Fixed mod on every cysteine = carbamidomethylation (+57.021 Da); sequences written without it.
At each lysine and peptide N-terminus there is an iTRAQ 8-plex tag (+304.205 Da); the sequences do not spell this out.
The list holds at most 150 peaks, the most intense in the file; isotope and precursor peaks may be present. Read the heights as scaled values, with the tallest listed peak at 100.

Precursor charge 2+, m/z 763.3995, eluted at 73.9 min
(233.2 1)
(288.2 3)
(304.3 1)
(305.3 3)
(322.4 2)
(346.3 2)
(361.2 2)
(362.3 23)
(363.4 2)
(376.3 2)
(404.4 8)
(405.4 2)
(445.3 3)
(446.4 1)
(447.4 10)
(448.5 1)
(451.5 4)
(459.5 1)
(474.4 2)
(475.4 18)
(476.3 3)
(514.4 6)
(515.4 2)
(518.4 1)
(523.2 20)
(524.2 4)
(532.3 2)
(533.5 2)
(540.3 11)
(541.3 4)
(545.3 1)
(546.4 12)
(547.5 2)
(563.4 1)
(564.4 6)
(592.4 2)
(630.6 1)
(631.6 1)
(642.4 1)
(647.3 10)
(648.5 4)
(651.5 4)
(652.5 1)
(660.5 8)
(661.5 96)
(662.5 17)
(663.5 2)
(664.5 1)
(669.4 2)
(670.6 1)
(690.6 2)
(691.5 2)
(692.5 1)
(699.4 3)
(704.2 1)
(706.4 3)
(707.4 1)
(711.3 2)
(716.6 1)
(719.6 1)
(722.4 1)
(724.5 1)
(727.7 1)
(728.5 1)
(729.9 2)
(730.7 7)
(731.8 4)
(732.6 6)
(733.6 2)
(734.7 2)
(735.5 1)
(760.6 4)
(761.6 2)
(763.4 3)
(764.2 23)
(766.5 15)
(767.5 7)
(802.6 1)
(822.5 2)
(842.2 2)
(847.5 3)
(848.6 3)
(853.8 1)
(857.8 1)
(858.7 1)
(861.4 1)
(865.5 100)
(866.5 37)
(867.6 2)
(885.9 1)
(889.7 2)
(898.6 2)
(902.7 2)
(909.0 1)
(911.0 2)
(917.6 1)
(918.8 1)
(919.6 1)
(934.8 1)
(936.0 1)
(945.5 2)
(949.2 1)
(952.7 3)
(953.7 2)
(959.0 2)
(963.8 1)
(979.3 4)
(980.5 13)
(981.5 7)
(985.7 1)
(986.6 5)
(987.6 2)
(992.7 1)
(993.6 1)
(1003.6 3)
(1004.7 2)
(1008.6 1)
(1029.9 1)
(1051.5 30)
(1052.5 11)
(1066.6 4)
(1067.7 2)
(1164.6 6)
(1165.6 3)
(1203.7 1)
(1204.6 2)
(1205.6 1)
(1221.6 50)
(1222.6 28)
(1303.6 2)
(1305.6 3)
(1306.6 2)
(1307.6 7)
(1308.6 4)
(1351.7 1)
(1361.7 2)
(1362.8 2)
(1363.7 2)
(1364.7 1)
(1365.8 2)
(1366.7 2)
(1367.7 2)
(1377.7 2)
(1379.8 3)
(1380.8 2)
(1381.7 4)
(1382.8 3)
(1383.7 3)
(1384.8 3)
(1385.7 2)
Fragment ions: y2-NH3 305.3, b1 362.3, b1 M+1 363.4, a2 447.4, b2 475.4, b2 M+1 476.3, y3-NH3 523.2, y3-NH3 M+1 524.2, y3 540.3, y3 M+1 541.3, b3 546.4, b3 M+1 547.5, b4 661.5, b4 M+1 662.5, b5 760.6, b5 M+1 761.6, y5 766.5, y5 M+1 767.5, y6-H2O 847.5, y6 865.5, y6 M+1 866.5, y7 980.5, y7 M+1 981.5, b7 986.6, b7 M+1 987.6, y8 1051.5, y8 M+1 1052.5, y9 1164.6, y9 M+1 1165.6, b8 1204.6, b8 M+1 1205.6
Proposed peptides:
1. GIADVPEW[Dioxidation]FR	strong, 90%
Calculated mass: 1524.7879 Da
Precursor error: -2.3 ppm
Bonds covered: 7 of 9
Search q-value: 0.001
Order not shown by the fragments: P6-E7, F9-R10

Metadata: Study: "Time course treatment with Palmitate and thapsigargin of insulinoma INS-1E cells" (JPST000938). The sample was sourced from Rattus rattus. Sample conditions: material: INS-1E insulinoma cells; strain: INS-1E. enzyme=trypsin. MS2 spectra: CID, acquired on LTQ Orbitrap Velos. MS2 resolution: low (0.5 m/z tolerance).